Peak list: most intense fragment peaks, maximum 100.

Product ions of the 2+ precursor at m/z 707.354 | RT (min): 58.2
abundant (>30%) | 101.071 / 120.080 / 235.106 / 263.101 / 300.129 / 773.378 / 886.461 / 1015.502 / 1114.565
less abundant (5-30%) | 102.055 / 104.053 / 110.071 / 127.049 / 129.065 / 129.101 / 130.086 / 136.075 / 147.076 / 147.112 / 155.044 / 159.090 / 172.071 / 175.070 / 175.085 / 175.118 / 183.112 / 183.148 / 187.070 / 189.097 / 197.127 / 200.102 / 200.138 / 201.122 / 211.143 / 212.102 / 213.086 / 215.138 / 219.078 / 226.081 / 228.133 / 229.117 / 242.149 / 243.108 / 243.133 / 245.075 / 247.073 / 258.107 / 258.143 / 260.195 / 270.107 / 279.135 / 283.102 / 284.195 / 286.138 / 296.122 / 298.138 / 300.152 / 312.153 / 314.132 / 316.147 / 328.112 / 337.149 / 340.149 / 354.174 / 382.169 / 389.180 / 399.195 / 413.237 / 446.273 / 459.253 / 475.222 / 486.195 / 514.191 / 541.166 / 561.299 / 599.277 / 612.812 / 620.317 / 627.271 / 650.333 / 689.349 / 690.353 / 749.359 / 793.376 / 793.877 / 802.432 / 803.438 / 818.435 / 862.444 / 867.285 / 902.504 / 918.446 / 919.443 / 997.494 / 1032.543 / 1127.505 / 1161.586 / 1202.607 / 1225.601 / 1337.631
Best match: GNQVELPDDWLK - 0.99
Monoisotopic mass: 1412.6936 Da; Residues the ladder does not order: G1-N2, P7-D8
Ion assignments: y1 at 147.112, y2 at 260.195, y3 at 446.273, y4 at 561.299, y6 at 773.378, y7 at 886.461, y8 at 1015.502, y9 at 1114.565, b2 at 172.071, b3 at 300.129, b4 at 399.195, y1-H2O at 129.101, y1-NH3 at 130.086, y8-H2O at 997.494, y10-NH3 at 1225.601, y10-H2O++ at 612.812, b2-NH3 at 155.044, b3-NH3 at 283.102, b4-NH3 at 382.169, internal PDD at 328.112, internal PDDW at 514.191, internal PDDWL at 627.271, imm. Q at 101.071, imm. E at 102.055, imm. W at 159.090

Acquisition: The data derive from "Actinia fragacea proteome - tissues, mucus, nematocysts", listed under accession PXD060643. Source species: Actinia fragacea. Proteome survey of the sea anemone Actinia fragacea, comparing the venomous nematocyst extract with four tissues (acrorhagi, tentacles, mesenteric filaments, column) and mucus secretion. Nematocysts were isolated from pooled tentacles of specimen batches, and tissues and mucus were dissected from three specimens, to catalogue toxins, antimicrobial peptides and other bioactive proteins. Recorded for this sample: extract: SDT buffer protein extract, trypsin digest. Proteolytic enzyme: trypsin. Mass spectrometer used: Q Exactive HF.